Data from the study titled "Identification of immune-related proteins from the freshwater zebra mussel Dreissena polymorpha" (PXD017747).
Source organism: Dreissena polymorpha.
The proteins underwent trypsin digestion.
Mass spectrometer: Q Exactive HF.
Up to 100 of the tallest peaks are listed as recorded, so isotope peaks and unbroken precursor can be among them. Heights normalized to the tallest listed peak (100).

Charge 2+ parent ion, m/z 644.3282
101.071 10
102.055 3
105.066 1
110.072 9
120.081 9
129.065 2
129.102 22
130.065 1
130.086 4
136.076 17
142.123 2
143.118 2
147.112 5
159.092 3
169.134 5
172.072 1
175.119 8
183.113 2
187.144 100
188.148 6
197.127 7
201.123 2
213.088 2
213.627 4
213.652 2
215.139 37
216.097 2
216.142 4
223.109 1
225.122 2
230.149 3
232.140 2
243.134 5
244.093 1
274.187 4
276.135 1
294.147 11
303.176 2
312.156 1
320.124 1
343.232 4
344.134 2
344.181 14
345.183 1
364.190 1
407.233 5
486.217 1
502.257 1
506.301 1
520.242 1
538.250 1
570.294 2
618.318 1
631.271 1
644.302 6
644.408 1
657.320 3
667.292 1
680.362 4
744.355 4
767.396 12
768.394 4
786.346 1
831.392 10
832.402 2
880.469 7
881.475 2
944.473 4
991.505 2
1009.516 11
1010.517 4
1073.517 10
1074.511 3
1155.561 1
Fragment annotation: 147.112 y1 +K | 294.147 y2 +M(+15.99) | 407.233 y3 +L | 570.294 y4 +Y | 657.320 y5 +S | 744.355 y6 +S | 831.392 y7 +S | 944.473 y8 +I | 1073.517 y9 +E | 215.139 b2 +TI | 344.181 b3 +E | 129.102 y1-18 | 130.086 y1-17 | 230.149 y2-64 | 276.135 y2-18 | 343.232 y3-64 | 680.362 y6-64 | 767.396 y7-64 | 880.469 y8-64 | 1009.516 y9-64 | 197.127 b2-18 | 187.144 a2 | 183.113 int(IS-18) | 201.123 int(IS) | 225.122 int(IE-18) | 243.134 int(IE) | 102.055 imm E | 136.076 imm Y | 188.148 a2 iso1 | 216.142 b2 iso1 | 345.183 b3 iso1 | 768.394 y7-64 iso1 | 832.402 y7 iso1 | 881.475 y8-64 iso1 | 1010.517 y9-64 iso1 | 1074.511 y9 iso1
Proposed peptide: TIEISSSYLM(+15.99)K
Confidence: 0.99
Modifications: oxidation on M10
Chemical formula: C56H94N12O20S
Backbone bonds with an ion: 9 of 10
Source protein: VWFD domain-containing protein (DPMN_105036, A0A9D4H8U5)
Taxon: Dreissena polymorpha
Residues the ladder does not order: T1-I2